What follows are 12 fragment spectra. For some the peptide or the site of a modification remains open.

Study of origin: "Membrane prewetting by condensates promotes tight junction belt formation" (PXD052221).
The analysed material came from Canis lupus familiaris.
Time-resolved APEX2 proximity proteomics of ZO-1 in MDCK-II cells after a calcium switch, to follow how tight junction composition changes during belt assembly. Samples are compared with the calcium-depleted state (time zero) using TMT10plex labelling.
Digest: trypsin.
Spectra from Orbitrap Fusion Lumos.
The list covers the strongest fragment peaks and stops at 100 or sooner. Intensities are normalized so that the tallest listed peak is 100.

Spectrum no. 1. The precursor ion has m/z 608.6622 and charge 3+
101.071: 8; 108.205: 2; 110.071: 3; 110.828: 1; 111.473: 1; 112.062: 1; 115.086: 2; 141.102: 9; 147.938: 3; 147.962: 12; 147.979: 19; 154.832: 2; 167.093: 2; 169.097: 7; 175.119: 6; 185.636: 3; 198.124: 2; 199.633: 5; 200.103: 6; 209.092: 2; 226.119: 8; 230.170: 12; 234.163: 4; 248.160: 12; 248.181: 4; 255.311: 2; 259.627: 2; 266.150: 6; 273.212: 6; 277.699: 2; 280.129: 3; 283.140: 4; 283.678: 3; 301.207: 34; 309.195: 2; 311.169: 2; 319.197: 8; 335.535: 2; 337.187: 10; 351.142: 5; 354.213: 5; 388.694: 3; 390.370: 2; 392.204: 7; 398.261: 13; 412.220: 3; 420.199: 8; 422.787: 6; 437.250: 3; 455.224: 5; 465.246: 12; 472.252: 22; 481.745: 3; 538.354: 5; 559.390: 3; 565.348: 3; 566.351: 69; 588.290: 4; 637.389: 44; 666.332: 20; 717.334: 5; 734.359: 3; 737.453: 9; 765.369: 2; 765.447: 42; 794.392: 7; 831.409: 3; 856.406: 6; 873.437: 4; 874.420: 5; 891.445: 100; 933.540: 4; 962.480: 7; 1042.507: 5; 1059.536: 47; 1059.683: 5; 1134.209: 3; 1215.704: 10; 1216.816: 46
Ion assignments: y1 at 175.12, y4(2+) at 266.15, b1 at 301.21, b2 at 398.26, b4 at 566.35, b5 at 637.39, a1 at 273.21, a4 at 538.35, internal AAG at 200.10, internal PPAA at 337.19, tag ion at 230.17
Top candidate: [TMT6plex]-APPAAPEAAGGSSAERR (50%)

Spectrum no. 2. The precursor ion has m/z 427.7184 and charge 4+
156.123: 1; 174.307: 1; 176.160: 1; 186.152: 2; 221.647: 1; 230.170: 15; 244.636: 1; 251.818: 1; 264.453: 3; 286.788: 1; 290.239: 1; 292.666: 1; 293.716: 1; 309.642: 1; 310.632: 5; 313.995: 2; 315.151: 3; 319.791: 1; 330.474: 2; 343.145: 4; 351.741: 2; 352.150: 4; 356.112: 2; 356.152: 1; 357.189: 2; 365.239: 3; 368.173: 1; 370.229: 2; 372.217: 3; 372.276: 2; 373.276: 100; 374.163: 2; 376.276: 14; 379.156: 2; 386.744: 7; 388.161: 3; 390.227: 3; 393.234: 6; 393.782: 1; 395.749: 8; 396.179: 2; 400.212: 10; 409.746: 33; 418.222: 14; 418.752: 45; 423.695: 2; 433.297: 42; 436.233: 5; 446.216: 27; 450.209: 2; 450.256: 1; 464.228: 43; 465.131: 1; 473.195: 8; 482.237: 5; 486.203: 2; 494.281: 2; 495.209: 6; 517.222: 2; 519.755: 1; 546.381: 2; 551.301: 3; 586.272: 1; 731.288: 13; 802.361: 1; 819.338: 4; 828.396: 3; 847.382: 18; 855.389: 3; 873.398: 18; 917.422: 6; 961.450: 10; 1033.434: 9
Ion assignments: y1 at 376.28, y2 at 433.30, y3 at 546.38, y5 at 828.40, b1 at 393.23, b2 at 494.28, b3 at 551.30, b7 at 1033.43, y7-18(2+) at 519.76, a1 at 365.24, tag ion at 230.17
Top candidate: [TMT6plex]-YTGTEVDELGK[TMT6plex] with a calcium ion in place of two protons (+37.947 Da) (unlocalised) (90%)

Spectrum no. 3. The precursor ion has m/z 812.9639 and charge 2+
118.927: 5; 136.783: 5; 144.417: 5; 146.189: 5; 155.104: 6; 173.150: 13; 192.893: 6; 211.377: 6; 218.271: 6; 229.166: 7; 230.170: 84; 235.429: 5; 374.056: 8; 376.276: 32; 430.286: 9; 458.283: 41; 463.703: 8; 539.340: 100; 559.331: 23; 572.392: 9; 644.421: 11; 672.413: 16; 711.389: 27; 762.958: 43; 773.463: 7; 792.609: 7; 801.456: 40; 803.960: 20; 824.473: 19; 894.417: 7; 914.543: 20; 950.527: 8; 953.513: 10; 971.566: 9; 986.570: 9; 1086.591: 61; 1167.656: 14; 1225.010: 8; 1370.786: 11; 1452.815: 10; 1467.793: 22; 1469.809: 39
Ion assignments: y1 at 376.28, y2 at 539.34, y4 at 711.39, y5 at 824.47, y6 at 953.51, y8 at 1167.66, b1 at 458.28, b2 at 559.33, b3 at 672.41, b4 at 801.46, b5 at 914.54, b6 at 971.57, b7 at 1086.59, a1 at 430.29, a3 at 644.42, a4 at 773.46, precursor-18(2+) at 803.96, tag ion at 230.17
Top candidate: [TMT6plex]-K[Succinyl]TLELGDYK[TMT6plex] (90%)
Modified residues: a TMT 6/10/11-plex tag on the N-terminus, succinylation on K1 and a TMT 6/10/11-plex tag on K9 | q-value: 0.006 | Species: Canis lupus

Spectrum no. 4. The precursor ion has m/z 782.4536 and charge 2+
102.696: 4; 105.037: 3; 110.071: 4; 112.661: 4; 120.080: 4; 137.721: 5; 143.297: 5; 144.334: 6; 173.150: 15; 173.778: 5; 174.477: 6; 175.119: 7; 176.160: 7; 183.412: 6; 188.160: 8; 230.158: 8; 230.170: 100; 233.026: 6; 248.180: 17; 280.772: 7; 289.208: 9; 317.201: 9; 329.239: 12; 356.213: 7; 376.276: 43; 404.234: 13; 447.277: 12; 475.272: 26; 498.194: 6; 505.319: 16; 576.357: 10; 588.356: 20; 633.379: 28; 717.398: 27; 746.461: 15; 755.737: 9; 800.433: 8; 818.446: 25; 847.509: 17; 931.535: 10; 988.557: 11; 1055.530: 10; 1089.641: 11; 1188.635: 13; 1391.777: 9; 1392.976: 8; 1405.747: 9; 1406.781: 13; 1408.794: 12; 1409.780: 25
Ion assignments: y1 at 376.28, y2 at 505.32, y3 at 576.36, y4 at 633.38, y5 at 746.46, y6 at 847.51, y8 at 1089.64, b1 at 317.20, b2 at 404.23, b3 at 475.27, b4 at 588.36, b5 at 717.40, b6 at 818.45, b7 at 931.54, b8 at 988.56, b10 at 1188.64, b6-18 at 800.43, a1 at 289.21, a3 at 447.28, tag ion at 230.17
Top candidate: [TMT6plex]-SSALETLGAEK[TMT6plex] (99%)
Modified residues: a TMT 6/10/11-plex tag on the N-terminus and a TMT 6/10/11-plex tag on K11 | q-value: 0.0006 | Species: Canis lupus | Specificity: one end was not made by the enzyme

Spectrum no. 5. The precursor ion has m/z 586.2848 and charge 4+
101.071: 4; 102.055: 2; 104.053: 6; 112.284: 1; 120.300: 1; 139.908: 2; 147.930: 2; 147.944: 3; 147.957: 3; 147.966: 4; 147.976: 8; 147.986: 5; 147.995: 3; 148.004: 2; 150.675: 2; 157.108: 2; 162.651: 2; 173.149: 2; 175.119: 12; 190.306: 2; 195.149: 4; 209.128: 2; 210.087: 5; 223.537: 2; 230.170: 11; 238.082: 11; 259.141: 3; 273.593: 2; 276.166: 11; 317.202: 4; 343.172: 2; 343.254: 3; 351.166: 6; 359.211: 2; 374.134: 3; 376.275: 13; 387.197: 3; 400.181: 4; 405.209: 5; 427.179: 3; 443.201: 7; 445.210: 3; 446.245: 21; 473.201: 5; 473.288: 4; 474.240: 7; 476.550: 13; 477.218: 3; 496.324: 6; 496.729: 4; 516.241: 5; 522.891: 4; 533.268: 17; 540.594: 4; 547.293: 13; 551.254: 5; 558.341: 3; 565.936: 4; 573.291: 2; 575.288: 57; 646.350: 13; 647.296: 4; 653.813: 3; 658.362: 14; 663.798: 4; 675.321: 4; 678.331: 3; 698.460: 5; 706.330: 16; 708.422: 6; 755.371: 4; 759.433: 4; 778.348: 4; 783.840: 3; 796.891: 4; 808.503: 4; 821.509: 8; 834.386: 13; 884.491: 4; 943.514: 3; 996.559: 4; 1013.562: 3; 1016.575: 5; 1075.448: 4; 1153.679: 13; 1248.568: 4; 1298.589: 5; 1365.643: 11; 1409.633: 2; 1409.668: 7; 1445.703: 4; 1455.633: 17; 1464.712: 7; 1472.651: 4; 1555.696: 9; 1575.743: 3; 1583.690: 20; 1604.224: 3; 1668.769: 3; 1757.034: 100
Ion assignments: y1 at 175.12, y2 at 276.17, y3 at 405.21, y4 at 533.27, y5 at 646.35, y6 at 759.43, y11 at 1409.67, b1 at 317.20, b2 at 446.25, b3 at 575.29, b4 at 706.33, b5 at 834.39, b10 at 1455.63, b11 at 1583.69, y1-18 at 157.11, y2-17 at 259.14, y3-18 at 387.20, y4-17 at 516.24, y10-17(2+) at 647.30, a3 at 547.29, a4 at 678.33, a11 at 1555.70, imm(Q) at 101.07, imm(E) at 102.06, imm(M) at 104.05, tag ion at 230.17
Top candidate: [TMT6plex]-SEEMQVVQQEQLLQETR with a calcium ion in place of two protons (+37.947 Da); the site is not settled (90%)
Species: Canis lupus

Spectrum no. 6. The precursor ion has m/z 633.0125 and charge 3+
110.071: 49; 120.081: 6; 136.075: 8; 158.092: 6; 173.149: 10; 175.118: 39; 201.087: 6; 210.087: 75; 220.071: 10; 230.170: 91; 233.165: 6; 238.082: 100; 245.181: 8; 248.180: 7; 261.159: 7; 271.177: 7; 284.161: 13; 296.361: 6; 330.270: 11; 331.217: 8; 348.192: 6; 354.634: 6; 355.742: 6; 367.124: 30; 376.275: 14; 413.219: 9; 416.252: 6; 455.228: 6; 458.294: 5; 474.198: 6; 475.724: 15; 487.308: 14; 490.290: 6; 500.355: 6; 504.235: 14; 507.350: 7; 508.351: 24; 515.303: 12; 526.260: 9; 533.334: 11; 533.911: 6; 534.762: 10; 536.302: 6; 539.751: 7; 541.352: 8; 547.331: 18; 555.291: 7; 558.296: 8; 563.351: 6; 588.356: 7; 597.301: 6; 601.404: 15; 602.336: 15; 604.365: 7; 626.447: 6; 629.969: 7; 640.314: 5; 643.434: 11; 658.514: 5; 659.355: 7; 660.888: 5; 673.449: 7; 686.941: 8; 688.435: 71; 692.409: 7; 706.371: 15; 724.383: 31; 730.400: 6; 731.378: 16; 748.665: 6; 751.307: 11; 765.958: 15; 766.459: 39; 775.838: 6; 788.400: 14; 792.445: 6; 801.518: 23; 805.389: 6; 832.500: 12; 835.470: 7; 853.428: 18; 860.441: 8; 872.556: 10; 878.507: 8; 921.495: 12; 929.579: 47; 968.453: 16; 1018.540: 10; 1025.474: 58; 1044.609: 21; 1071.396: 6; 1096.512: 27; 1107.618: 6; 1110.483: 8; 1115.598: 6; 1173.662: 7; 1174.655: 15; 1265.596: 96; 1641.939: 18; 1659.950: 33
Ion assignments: y1 at 175.12, y4 at 500.36, y5 at 601.40, y6 at 688.44, y7 at 801.52, y8 at 872.56, y9 at 929.58, y10 at 1044.61, b3 at 724.38, b4 at 853.43, b5 at 968.45, b6 at 1025.47, b7 at 1096.51, y1-17 at 158.09, y2-17 at 271.18, b3-18 at 706.37, b5-18(2+) at 475.72, b6-18(2+) at 504.24, b7-18(2+) at 539.75, imm(H) at 110.07, tag ion at 230.17
Top candidate: [TMT6plex]-HEK[Succinyl]EDGAISTIVLR (90%)
Modified residues: a TMT 6/10/11-plex tag on the N-terminus and succinylation on K3 | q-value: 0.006

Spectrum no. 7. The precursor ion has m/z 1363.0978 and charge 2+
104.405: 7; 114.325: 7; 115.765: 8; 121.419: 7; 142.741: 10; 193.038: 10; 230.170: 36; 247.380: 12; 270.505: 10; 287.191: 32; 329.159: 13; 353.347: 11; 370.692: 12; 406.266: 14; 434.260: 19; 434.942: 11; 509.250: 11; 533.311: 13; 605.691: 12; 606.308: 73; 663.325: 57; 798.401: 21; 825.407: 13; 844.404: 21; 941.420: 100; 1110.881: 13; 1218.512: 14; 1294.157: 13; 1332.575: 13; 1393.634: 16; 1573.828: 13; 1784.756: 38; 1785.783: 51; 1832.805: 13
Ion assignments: y5 at 509.25, y16 at 1393.63, y21 at 1784.76, b1 at 287.19, b2 at 434.26, b4 at 606.31, b5 at 663.33, b7 at 941.42, b10 at 1218.51, b12 at 1332.58, y4-17 at 329.16, a2 at 406.27, tag ion at 230.17
Top candidate: [TMT6plex]-GFGDGYN[Deamidated]GYGGGPGGGNFGGSPGYGGGR (90%)
Modified residues: a TMT 6/10/11-plex tag on the N-terminus and deamidation on N7 | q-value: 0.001 | Species: Canis lupus

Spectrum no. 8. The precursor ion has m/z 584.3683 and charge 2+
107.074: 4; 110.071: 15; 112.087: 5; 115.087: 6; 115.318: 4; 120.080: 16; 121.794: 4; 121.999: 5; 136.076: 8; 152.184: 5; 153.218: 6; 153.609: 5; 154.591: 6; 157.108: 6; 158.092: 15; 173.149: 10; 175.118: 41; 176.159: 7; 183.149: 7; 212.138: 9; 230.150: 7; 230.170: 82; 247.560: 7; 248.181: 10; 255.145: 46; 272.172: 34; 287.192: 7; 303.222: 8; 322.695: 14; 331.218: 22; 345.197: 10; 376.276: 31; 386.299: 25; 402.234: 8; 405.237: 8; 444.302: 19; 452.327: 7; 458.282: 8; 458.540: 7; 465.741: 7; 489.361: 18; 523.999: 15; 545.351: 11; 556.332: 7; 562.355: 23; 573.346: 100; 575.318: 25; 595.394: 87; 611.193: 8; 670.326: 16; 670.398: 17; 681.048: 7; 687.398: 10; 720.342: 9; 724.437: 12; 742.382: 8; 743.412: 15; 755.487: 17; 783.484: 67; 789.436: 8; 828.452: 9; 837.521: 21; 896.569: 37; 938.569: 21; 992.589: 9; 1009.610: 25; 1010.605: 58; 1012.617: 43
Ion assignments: y1 at 175.12, y2 at 272.17, y5 at 595.39, y6 at 724.44, y7 at 837.52, b1 at 331.22, b2 at 444.30, b3 at 573.35, b4 at 670.40, b5 at 783.48, b6 at 896.57, y1-18 at 157.11, y1-17 at 158.09, y2-17 at 255.15, a1 at 303.22, a3 at 545.35, a5 at 755.49, imm(R-17) at 112.09, tag ion at 230.17
Top candidate: [TMT6plex]-TLEPLIPR (99%)
Modified residues: a TMT 6/10/11-plex tag on the N-terminus | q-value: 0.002 | Species: Canis lupus | Specificity: one end was not made by the enzyme

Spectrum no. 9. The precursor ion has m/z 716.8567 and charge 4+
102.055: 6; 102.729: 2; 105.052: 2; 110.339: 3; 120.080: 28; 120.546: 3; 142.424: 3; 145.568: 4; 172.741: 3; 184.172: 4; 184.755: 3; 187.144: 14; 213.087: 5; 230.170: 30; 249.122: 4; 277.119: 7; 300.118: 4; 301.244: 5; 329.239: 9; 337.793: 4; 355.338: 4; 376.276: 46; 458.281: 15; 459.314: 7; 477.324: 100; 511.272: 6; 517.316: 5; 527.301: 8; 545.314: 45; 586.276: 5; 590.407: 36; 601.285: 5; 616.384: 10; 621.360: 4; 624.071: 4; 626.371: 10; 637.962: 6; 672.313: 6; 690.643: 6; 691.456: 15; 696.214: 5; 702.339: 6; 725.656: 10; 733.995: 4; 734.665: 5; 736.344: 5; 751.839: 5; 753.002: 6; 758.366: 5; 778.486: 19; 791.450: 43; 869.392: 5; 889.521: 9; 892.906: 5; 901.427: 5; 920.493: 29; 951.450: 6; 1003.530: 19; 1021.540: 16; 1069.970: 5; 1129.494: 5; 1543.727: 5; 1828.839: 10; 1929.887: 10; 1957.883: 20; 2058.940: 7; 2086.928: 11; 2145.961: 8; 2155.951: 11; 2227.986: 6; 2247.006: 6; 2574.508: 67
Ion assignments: y1 at 376.28, y2 at 477.32, y3 at 590.41, y4 at 691.46, y5 at 778.49, y11(2+) at 751.84, b1 at 329.24, b2 at 458.28, b3 at 545.31, b5 at 791.45, b6 at 920.49, b7 at 1021.54, b14 at 1828.84, b15 at 1957.88, b16 at 2086.93, y2-18 at 459.31, y6-18 at 889.52, b3-18 at 527.30, b4-18 at 626.37, b7-18 at 1003.53, b17-18 at 2155.95, a1 at 301.24, a3 at 517.32, a15 at 1929.89, a16 at 2058.94, internal FE-28 at 249.12, internal FE at 277.12, imm(E) at 102.06, imm(F) at 120.08, tag ion at 230.17
Top candidate: [TMT6plex]-VESVFETLVEDSPEEESTLTK[TMT6plex], carrying a calcium ion in place of two protons (+37.947 Da) at an undetermined site (90%)

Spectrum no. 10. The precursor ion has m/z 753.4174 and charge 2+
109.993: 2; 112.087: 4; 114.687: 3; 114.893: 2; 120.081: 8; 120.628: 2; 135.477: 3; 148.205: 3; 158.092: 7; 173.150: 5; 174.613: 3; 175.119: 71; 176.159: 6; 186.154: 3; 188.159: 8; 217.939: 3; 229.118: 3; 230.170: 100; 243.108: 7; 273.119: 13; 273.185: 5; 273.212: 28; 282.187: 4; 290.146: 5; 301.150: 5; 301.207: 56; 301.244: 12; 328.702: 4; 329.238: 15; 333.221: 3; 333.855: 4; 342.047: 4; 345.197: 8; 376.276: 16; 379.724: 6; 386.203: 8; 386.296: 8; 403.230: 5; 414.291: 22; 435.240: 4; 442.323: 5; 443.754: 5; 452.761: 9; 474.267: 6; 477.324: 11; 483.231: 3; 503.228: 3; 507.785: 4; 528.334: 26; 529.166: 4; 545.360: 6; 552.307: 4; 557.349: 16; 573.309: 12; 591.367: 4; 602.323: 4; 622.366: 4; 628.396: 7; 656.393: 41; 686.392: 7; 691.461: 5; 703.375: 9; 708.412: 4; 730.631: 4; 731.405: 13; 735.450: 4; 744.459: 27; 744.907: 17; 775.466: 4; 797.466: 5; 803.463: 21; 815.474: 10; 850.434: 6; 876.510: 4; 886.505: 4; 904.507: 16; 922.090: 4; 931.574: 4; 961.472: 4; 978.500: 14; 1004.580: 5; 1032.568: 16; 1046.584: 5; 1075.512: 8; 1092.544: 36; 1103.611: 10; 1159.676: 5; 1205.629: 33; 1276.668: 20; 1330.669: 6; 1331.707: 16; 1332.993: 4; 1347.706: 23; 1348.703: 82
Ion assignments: y1 at 175.12, y2 at 290.15, y3 at 403.23, y4 at 474.27, y5 at 602.32, y6 at 703.38, y7 at 850.43, y8 at 978.50, y9 at 1092.54, y10 at 1205.63, b1 at 301.21, b2 at 414.29, b3 at 528.33, b4 at 656.39, b5 at 803.46, b6 at 904.51, b7 at 1032.57, b8 at 1103.61, b10 at 1331.71, y1-17 at 158.09, y2-17 at 273.12, y3-17 at 386.20, y8-17 at 961.47, y9-17 at 1075.51, b6-18 at 886.51, a1 at 273.21, a2 at 386.30, a4 at 628.40, a5 at 775.47, a6 at 876.51, precursor-17(2+) at 744.91, internal LD at 229.12, internal NQ at 243.11, internal TQA at 301.15, imm(R-17) at 112.09, imm(F) at 120.08, tag ion at 230.17
Top candidate: [TMT6plex]-AINQFTQALDR (99%)
Modified residues: a TMT 6/10/11-plex tag on the N-terminus | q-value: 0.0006 | Specificity: one end was not made by the enzyme

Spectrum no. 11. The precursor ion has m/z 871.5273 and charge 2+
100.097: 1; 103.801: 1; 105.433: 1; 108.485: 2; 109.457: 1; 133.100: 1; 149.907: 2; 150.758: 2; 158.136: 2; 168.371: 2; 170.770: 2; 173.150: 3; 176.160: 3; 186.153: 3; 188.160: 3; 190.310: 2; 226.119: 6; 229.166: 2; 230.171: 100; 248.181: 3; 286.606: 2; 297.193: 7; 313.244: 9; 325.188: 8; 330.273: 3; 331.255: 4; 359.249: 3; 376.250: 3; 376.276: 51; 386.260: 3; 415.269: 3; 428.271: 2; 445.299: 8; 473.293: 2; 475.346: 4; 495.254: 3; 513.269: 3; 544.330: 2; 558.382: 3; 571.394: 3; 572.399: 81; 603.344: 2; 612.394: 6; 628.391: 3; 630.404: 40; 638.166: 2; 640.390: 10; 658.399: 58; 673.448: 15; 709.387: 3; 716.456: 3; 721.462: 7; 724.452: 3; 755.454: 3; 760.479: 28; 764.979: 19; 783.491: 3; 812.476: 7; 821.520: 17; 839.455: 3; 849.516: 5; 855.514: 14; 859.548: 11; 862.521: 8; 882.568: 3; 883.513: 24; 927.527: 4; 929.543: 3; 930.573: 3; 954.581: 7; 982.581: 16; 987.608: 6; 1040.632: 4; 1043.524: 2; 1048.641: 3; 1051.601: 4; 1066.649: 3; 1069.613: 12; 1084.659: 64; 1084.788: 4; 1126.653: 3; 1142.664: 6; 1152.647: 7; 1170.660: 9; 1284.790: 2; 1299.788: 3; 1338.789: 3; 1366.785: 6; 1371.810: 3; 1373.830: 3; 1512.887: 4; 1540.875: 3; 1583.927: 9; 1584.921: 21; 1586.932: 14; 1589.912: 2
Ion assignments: y1 at 376.28, y2 at 475.35, y3 at 572.40, y4 at 673.45, y5 at 760.48, y6 at 859.55, y8 at 987.61, y9 at 1084.66, b3 at 658.40, b4 at 755.45, b5 at 812.48, b6 at 883.51, b7 at 982.58, b8 at 1069.61, b9 at 1170.66, b11 at 1366.79, y1-17 at 359.25, y9-18 at 1066.65, b3-18 at 640.39, b8-18 at 1051.60, b9-18 at 1152.65, a3 at 630.40, a6 at 855.51, a7 at 954.58, a9 at 1142.66, a11 at 1338.79, precursor-18(2+) at 862.52, internal PGA at 226.12, internal PGAV at 325.19, internal PGAVST at 513.27, tag ion at 230.17
Top candidate: [TMT6plex]-ISK[Succinyl]PGAVSTPVK[TMT6plex] (90%)
Modified residues: a TMT 6/10/11-plex tag on the N-terminus, succinylation on K3 and a TMT 6/10/11-plex tag on K12 | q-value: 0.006 | Species: Canis lupus

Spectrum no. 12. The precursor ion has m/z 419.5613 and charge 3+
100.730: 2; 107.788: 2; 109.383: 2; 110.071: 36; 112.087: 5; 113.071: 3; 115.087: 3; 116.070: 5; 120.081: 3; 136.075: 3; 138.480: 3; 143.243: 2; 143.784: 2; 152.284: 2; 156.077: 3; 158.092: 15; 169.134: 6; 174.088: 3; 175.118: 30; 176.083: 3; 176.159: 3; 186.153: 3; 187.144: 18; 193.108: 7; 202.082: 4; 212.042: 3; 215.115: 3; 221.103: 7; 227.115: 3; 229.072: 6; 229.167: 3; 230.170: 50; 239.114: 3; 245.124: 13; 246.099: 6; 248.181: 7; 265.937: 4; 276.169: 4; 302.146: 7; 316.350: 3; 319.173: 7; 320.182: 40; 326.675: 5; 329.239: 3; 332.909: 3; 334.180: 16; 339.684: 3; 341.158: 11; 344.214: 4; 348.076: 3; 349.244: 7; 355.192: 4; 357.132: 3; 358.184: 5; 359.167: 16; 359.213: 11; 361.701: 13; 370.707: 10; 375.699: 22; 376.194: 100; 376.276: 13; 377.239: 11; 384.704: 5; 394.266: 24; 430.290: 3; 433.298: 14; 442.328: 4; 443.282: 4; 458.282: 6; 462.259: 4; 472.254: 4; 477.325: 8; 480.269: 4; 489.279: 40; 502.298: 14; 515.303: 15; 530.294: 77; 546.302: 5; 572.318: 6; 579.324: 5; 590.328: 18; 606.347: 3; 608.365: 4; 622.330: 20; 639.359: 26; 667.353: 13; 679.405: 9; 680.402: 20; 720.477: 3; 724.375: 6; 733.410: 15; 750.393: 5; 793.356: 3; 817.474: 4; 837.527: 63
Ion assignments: y1 at 175.12, y3 at 319.17, y4 at 376.19, y5 at 489.28, y6 at 590.33, b1 at 377.24, b2 at 530.29, b3 at 667.35, b3(2+) at 334.18, b4(2+) at 384.70, y1-17 at 158.09, y2-17 at 245.12, y3-17 at 302.15, y4-18 at 358.18, y4-17 at 359.17, y5-17 at 472.25, y6-18 at 572.32, y7-18(2+) at 355.19, b4-18 at 750.39, b4-18(2+) at 375.70, a1 at 349.24, a2 at 502.30, a3 at 639.36, internal GGS at 202.08, internal HT-18 at 221.10, internal HT at 239.11, imm(H) at 110.07, imm(R-17) at 112.09, imm(F) at 120.08, tag ion at 230.17
Top candidate: [TMT6plex]-FH[Oxidation]HTIGGSR (90%)
Modified residues: a TMT 6/10/11-plex tag on the N-terminus and oxidation on H2 | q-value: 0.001 | Species: Canis lupus